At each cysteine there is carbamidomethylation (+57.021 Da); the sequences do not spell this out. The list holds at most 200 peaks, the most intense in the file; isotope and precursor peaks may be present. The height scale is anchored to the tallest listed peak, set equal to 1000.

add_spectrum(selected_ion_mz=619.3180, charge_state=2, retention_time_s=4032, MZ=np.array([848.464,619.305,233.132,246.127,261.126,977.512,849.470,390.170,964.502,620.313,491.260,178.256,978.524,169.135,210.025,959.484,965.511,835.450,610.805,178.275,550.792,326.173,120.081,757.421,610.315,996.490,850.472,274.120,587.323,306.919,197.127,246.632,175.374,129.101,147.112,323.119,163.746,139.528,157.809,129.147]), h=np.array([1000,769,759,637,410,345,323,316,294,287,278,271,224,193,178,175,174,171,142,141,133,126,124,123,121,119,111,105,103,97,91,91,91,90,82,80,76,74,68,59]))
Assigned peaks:
y1 +K 147.112
y4 +GTW 491.260
y7 +PFL 848.464
y8 +E 977.512
b2 +M(ox)I 261.126
b3 +E 390.170
y1-H2O 129.101
y5-NH3 587.323
y8-H2O 959.484
b2-CH4SO 197.127
b3-CH4SO 326.173
a2 233.132
precursor-H2O 2+ 610.315
precursor-NH3 2+ 610.805
imm F 120.081
y7 isotope 849.470
y7 2nd isotope 850.472
y8 isotope 978.524
Candidates, best first:
  M(ox)IEPFLGTWK: 90%
Chemical formula: C59H88N12O15S; Theoretical neutral mass: 1236.6213 Da; Precursor error: +0.1 ppm; Neutral mass: 1236.621 Da

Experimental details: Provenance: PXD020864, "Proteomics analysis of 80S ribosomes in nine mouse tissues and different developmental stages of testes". Sample organism: Mus musculus. Peptides were generated by digestion with trypsin. Precursors were fragmented using HCD; instrument: Orbitrap Fusion Lumos.